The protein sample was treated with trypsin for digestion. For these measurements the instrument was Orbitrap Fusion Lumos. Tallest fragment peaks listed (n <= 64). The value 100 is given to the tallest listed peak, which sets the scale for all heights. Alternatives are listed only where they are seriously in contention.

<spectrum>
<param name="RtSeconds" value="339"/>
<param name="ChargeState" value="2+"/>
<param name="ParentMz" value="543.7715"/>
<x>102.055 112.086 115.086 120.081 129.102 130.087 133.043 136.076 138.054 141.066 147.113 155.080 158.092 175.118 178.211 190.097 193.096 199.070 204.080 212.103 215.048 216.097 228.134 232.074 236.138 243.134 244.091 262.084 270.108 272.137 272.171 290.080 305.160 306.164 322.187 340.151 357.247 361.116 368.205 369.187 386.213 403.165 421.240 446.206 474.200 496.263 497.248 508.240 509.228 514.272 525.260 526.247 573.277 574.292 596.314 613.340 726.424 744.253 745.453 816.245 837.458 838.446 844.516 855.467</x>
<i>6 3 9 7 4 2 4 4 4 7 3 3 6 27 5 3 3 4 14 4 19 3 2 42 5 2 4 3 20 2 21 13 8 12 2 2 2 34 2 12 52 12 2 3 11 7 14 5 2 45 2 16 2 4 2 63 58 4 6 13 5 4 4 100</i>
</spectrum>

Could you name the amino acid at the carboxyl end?
Residue: arginine (R).

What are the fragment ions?
y1 = 175.118, y3 = 386.213, y4 = 514.272, y5 = 613.340, y6 = 726.424, y7 = 855.467, b2 = 232.074, b3 = 361.116, b4 = 474.200, y1-NH3 = 158.092, y2-NH3 = 272.137, y3-H2O = 368.205, y3-NH3 = 369.187, y4-H2O = 496.263, y4-NH3 = 497.248, y5-NH3 = 596.314, y7-H2O = 837.458, y7-NH3 = 838.446, a2 = 204.080, a4 = 446.206, int. PN = 212.103, int. VQ = 228.134, int. EL = 243.134, int. C[+57.0215]E-CO = 262.084, int. C[+57.0215]E = 290.080, int. C[+57.0215]EL = 403.165, immonium E = 102.055, immonium R-NH3 = 112.086, immonium C(cam) = 133.043

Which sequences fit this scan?
AC[+57.0215]ELVQPNR
Confidence: 0.99
Could also be: -

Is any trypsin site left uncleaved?
The peptide contains none.